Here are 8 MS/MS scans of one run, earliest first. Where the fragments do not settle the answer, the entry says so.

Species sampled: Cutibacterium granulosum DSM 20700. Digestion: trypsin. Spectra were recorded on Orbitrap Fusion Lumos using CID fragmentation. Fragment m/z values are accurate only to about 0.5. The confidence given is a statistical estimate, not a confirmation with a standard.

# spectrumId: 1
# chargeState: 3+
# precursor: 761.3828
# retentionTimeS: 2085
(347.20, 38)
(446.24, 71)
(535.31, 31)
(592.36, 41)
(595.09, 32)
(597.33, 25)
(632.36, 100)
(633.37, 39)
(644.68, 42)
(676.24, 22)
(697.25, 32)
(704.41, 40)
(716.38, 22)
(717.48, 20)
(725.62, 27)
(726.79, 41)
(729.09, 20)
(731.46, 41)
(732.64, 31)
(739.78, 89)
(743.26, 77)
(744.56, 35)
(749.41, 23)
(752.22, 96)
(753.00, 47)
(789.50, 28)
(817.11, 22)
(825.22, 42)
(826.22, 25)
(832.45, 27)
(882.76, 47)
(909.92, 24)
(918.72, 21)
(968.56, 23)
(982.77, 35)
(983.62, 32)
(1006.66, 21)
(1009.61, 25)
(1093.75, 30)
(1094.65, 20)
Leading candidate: KGSAFTPATQQAGGM(+15.99)TVSVVGDR selected as M+1 (90%)
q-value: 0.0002
Order taken from the database: K1-T6, P7-A12, G13-M15, S18-V19, G21-R23
Interpreted peaks:
* 347.20 = y3
* 446.24 = y4
* 632.36 = y6
* 731.46 = y7
* 832.45 = y8
* 592.36 = b6
* 595.09 = b12^2
* 725.62 = b15^2
* 918.72 = b19^2
* 716.38 = b15-18^2
* 633.37 = y6+i

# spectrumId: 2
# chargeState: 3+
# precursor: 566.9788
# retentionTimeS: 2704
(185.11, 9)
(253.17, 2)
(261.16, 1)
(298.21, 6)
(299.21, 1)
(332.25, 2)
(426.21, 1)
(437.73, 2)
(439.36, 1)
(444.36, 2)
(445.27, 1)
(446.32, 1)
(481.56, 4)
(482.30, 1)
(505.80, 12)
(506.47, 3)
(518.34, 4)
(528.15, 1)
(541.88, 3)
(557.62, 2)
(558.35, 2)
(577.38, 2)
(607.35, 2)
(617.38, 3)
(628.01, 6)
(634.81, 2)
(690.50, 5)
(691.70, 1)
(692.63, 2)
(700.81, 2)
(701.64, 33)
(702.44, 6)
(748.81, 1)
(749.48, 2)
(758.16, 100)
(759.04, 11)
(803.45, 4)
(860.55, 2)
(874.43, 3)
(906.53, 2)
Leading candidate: AIIFN(+0.98)HSGQIVSVGQK (55%); alternatively AIIFNHSGQ(+0.98)IVSVGQK (30%); alternatively other (15%)
The doubt is over which residue is modified.
Interpreted peaks, assuming the first:
* 332.25 = y3
* 518.34 = y5
* 617.38 = y6
* 628.01 = y12^2
* 701.64 = y13^2
* 758.16 = y14^2
* 505.80 = y14^3
* 185.11 = b2
* 298.21 = b3
* 541.88 = b10^2

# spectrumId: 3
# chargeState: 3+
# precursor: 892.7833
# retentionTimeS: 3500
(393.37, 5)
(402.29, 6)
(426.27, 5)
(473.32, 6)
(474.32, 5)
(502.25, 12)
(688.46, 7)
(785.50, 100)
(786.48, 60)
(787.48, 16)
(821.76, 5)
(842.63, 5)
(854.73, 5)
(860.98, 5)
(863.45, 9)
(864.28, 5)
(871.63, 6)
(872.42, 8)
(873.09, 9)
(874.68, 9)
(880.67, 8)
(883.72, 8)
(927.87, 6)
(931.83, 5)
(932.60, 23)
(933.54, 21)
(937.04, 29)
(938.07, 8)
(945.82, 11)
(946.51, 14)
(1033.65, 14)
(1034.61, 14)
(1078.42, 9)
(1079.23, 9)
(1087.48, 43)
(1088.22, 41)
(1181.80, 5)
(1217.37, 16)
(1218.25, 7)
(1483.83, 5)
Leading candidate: LEAGMPLYGHELTTQ(+0.98)TFPSQAGLGR selected as M+1 (60%); alternatively LEAGMPLYGHELTTQTFPSQ(+0.98)AGLGR selected as M+1 (20%); alternatively LEAGMPLYGHELTTQTFPSQAGLGR selected as M+2 (10%)
The 1 Da shift has two readings: isotope or deamidation.
Protein's organism: Cutibacterium granulosum
Interpreted peaks, assuming the first:
* 402.29 = y4
* 473.32 = y5
* 688.46 = y7
* 785.50 = y8
* 393.37 = y8^2
* 932.60 = y9
* 1033.65 = y10
* 1087.48 = y20^2
* 1181.80 = y22^2
* 1217.37 = y23^2
* 502.25 = b5
* 945.82 = b17^2
* 937.04 = b17-18^2
* 863.45 = b16-18^2 or y16-18^2
* 786.48 = y8+i

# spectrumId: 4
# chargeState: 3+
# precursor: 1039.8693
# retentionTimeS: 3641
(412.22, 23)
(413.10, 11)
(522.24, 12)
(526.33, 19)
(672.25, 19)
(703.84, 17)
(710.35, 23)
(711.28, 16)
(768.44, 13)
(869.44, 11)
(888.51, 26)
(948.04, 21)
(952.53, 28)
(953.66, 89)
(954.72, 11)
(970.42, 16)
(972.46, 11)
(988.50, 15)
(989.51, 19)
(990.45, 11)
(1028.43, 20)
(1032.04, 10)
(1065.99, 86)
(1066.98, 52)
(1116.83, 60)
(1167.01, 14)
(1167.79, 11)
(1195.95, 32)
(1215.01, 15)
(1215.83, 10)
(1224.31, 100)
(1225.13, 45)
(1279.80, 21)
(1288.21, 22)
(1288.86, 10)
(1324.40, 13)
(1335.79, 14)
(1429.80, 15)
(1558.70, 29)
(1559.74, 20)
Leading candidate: EMPNAQGGTTPGGIISAEAPIHVSN(+0.98)VQLVTK (50%); alternatively EMPNAQGGTTPGGIISAEAPIHVSNVQ(+0.98)LVTK (25%); alternatively other (25%)
The doubt is over which residue is modified.
Interpreted peaks, assuming the first:
* 988.50 = y9
* 1335.79 = y12
* 989.51 = y19^2
* 1116.83 = y22^2
* 1167.01 = y23^2
* 1195.95 = y24^2
* 1224.31 = y25^2
* 1288.21 = y26^2
* 953.66 = y29^3
* 526.33 = b5-17
* 710.35 = b7-18
* 869.44 = b9-17
* 703.84 = b15-18^2 or y13^2
* 768.44 = y14^2 or b8-17
* 970.42 = b10-17 or y9-18
* 1065.99 = y21^2 or b22^2

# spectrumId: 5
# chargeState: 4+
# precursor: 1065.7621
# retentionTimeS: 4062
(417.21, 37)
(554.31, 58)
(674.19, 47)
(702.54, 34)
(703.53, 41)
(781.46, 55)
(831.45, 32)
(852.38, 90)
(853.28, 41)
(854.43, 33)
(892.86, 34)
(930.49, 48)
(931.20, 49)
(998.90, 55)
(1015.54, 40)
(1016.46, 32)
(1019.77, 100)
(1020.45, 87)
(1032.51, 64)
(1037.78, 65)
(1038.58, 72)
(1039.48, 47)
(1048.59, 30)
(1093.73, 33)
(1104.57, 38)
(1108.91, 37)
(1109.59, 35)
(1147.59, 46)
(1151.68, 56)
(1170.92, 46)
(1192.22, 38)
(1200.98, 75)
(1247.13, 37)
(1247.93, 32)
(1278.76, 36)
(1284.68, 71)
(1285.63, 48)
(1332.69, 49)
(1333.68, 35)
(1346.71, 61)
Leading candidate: IAPGAHFTMGGLWVNYDHMSTIPGLFVGGEASNNYHGANR selected as M+1 (55%); alternatively other (45%)
Interpreted peaks:
* 417.21 = y4
* 554.31 = y5
* 831.45 = y7
* 1032.51 = y9
* 1346.71 = y13
* 1037.78 = y20^2
* 1093.73 = b20^2
* 1200.98 = b22^2
* 852.38 = b24^3

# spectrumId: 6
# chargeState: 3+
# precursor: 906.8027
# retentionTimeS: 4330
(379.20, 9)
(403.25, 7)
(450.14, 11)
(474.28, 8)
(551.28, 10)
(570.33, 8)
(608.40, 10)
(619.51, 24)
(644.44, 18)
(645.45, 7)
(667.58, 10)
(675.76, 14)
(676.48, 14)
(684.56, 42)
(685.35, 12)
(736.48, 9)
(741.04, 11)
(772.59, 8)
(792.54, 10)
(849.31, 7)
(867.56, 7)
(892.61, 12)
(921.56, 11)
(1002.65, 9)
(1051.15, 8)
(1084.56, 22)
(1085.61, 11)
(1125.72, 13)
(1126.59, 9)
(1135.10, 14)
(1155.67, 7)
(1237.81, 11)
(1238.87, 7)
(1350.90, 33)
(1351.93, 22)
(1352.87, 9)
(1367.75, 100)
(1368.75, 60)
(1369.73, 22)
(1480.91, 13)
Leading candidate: TPKPLAQMQEILPDAYEQLTATMK selected as M+1 (75%); alternatively TPKPLAQMQ(+0.98)EILPDAYEQLTATMK (25%)
The 1 Da shift has two readings: isotope or deamidation.
Interpreted peaks, assuming the first:
* 379.20 = y3
* 450.14 = y4
* 551.28 = y5
* 792.54 = y7
* 921.56 = y8
* 1084.56 = y9
* 1155.67 = y10
* 1367.75 = y12
* 684.56 = y12^2
* 1480.91 = y13
* 741.04 = y13^2
* 608.40 = b6
* 736.48 = b7
* 867.56 = b8
* 1237.81 = b11
* 619.51 = b11^2
* 1350.90 = b12
* 1125.72 = b20-18^2
* 1085.61 = y9+i
* 1238.87 = b11+i
* 1351.93 = b12+i
* 1368.75 = y12+i

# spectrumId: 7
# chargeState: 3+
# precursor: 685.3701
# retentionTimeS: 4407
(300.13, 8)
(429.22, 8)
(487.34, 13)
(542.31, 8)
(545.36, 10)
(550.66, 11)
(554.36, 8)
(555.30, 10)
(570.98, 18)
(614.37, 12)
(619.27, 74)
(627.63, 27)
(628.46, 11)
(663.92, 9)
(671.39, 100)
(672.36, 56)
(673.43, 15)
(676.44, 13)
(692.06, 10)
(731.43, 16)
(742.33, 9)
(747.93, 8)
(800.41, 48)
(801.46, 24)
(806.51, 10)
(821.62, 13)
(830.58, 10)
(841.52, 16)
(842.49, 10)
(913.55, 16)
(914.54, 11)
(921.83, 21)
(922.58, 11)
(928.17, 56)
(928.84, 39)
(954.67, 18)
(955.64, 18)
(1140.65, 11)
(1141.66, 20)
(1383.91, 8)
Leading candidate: IAAGQLGMVLWLEPSPAGDK selected as M+1 (90%)
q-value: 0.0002
Order taken from the database: I1-L6, G7-V9, P14-S15, P16-K20
Interpreted peaks:
* 487.34 = y5
* 671.39 = y7
* 800.41 = y8
* 913.55 = y9
* 550.66 = y10^2
* 554.36 = b6
* 841.52 = b9
* 954.67 = b10
* 1140.65 = b11
* 570.98 = b11^2
* 627.63 = b12^2
* 692.06 = b13^2
* 731.43 = b14-18^2
* 672.36 = y7+i
* 801.46 = y8+i
* 842.49 = b9+i
* 914.54 = y9+i

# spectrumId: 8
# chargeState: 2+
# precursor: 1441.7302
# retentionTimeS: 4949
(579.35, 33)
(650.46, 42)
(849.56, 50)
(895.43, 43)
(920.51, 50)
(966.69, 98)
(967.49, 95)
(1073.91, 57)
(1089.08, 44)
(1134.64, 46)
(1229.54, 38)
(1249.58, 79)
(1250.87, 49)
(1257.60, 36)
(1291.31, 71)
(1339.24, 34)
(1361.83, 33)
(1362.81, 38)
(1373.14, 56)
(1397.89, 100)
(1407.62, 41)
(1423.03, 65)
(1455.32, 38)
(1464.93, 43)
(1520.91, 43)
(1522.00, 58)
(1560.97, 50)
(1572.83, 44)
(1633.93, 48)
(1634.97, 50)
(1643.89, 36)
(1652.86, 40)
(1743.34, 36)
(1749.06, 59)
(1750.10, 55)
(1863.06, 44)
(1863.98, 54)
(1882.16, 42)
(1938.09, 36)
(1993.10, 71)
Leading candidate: FATVAVSTLEN(+0.98)N(+0.98)LGDVDLTAQAASAFVR (25%); alternatively FATVAVSTLENN(+0.98)LGDVDLTAQAASAFVR selected as M+1 (5%); alternatively other (70%)
The 1 Da shift has two readings: isotope or deamidation.
Interpreted peaks, assuming the first:
* 579.35 = y5
* 650.46 = y6
* 849.56 = y8
* 920.51 = y9
* 1520.91 = y15
* 1633.93 = y16
* 1749.06 = y17
* 1863.98 = y18
* 1993.10 = y19
* 1362.81 = b13
* 1134.64 = y11 or b11
* 1249.58 = b12 or y12
* 1634.97 = y16+i
* 1750.10 = y17+i